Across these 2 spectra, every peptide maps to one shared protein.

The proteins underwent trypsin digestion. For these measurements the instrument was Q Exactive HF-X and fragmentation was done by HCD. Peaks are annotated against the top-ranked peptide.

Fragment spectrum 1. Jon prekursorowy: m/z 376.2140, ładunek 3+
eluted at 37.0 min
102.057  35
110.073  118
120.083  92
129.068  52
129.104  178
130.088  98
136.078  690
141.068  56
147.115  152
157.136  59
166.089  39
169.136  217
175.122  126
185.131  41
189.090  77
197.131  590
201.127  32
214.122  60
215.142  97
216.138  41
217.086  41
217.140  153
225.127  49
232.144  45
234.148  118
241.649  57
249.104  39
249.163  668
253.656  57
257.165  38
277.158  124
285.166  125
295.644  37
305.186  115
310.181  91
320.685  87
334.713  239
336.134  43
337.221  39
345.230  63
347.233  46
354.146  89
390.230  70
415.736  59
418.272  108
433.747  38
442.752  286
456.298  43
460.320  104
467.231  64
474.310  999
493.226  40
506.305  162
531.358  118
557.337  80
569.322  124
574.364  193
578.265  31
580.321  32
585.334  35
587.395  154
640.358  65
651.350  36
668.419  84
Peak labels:
147.115 y1
234.148 y2
305.186 y3
418.272 y4
531.358 y5
668.419 y6
334.713 y6^2
442.752 y8^2
129.104 y1-18
130.088 y1-17
216.138 y2-18
201.127 y4-17^2
390.230 y7-18^2
433.747 y8-18^2
225.127 b2-18
578.265 b5-18
102.057 a1
215.142 a2
336.134 int SEH-18
354.146 int SEH
467.231 int LSEH
110.073 imm H
Proposed sequence: ELSEHLLASK
Confidence: confident

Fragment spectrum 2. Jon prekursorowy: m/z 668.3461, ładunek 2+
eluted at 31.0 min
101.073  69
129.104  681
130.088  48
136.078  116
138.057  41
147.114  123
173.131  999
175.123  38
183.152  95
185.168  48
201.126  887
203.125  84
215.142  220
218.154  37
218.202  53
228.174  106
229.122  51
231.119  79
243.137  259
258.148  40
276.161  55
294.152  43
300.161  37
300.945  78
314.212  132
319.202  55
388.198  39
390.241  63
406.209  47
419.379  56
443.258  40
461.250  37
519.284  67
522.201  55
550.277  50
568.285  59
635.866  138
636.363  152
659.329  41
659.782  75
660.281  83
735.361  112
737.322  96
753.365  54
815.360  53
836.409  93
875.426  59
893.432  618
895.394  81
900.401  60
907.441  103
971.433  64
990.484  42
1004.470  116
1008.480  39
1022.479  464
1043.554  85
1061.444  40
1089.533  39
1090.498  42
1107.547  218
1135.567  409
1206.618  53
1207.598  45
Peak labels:
147.114 y1
218.154 y2
319.202 y3
390.241 y4
519.284 y5
735.361 y7
836.409 y8
893.432 y9
1022.479 y10
1135.567 y11
568.285 y11^2
201.126 b2
314.212 b3
443.258 b4
129.104 y1-18
130.088 y1-17
875.426 y9-18
1004.470 y10-18
173.131 a2
215.142 int IE-28
243.137 int IE
300.161 int IEG
Proposed sequence: TVIEGTTDEATAK
Confidence: confident

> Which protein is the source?
Elongation factor Ts (tsf, A0A1D2K631, Brochothrix thermosphacta).

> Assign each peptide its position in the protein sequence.
ELSEHLLASK (95-104), TVIEGTTDEATAK (167-179).

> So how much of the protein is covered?
Covered: 23 of 294 residues = 8%.